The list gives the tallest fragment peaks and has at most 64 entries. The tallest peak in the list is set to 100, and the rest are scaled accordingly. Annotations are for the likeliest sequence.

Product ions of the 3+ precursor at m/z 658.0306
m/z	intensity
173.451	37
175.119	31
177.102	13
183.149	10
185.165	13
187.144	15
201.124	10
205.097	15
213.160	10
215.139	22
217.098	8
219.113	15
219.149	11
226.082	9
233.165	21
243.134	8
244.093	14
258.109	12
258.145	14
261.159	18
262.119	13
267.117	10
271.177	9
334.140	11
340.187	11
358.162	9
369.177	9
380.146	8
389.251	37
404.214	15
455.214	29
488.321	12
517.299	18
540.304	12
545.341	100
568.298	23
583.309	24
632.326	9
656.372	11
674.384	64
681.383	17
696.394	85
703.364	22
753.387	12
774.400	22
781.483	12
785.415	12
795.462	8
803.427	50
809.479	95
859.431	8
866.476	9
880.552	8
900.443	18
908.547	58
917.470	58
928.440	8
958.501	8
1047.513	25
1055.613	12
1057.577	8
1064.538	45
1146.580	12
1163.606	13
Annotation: y(1) (175.12), internal IV-CO (185.17), internal TI-CO (187.14), internal VT (201.12), internal IV (213.16), internal TI (215.14), internal NE-H2O (226.08), internal LE (243.13), internal NE (244.09), internal GVT (258.15), internal FN (262.12), y(2)-NH3 (271.18), b(6)-NH3(2+) (340.19), internal LED (358.16), y(3) (389.25), internal PLED (455.21), y(4) (488.32), y(5) (545.34), internal PLEDI (568.30), b(5) (583.31), y(6)-H2O (656.37), y(6) (674.38), internal PLEDII (681.38), b(6) (696.39), a(7) (781.48), y(7)-H2O (785.42), y(7) (803.43), b(7) (809.48), a(8) (880.55), y(8)-NH3 (900.44), b(8) (908.55), y(8) (917.47), y(9)-NH3 (1047.51), b(9) (1055.61), y(9) (1064.54), y(10)-NH3 (1146.58), y(10) (1163.61)
Top hit: KPLEDIIVFNEEGVTIR
Est. probability: 0.99
Precursor error: +1.2 ppm
Intensity explained: 74%
Species: Fusobacterium nucleatum

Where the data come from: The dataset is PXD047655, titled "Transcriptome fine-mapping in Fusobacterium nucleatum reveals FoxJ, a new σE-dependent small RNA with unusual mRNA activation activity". The biological source of the sample is Fusobacterium nucleatum subsp. nucleatum ATCC 23726. The sample: strain: ATCC 23726; material: cells; genome: NZ_CP028109.1. Enzyme: trypsin. Fragmentation by HCD; spectra measured on Orbitrap Fusion.